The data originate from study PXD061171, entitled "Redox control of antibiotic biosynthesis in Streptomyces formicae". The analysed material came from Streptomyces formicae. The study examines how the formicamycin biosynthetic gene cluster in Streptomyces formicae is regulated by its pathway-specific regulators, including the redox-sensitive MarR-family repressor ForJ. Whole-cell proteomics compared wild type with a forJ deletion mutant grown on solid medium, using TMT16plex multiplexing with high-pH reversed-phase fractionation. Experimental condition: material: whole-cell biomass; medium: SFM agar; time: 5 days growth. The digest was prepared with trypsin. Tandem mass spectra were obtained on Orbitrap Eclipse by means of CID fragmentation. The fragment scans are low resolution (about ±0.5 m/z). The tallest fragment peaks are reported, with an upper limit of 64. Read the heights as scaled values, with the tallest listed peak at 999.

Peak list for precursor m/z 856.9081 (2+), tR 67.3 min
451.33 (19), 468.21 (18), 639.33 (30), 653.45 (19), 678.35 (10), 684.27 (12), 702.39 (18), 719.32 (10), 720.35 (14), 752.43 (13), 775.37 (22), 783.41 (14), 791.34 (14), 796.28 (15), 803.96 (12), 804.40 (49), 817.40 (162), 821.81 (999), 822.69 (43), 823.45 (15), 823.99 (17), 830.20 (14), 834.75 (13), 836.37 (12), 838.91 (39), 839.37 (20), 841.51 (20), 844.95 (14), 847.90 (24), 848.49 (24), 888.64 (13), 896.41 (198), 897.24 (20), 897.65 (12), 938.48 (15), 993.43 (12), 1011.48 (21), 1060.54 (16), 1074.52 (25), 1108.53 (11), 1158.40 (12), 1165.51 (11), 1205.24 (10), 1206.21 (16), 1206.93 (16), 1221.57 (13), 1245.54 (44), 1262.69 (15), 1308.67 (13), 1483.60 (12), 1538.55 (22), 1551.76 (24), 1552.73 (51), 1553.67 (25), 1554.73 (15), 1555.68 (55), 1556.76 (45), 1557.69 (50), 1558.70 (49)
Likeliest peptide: (tmtpro)-YSFN(deam)GAEFSTER (confidence 0.99)
Mods: a TMTpro tag on the N-terminus and deamidation on N4; Molecular formula: C70[13C]7H110N16[15N]2O26; Calculated monoisotopic mass: 1711.8014 Da; Error: +0.1 ppm; Share of listed intensity explained: 21%; Bond coverage: 5 of 11; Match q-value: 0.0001; Protein: DUF124 domain-containing protein (KY5_5316, A0A291QFS8); Residues: 126-137; Species: Streptomyces formicae; Precursor neutral mass: 1711.802 Da
Annotation: 896.41 = y8 | 817.40 = b4 | 1245.54 = y11 | 639.33 = y5 | 1074.52 = b7 | 847.90 = prec-H2O++ | 1538.55 = b11 | 1011.48 = y9 | 897.24 = y8 isotope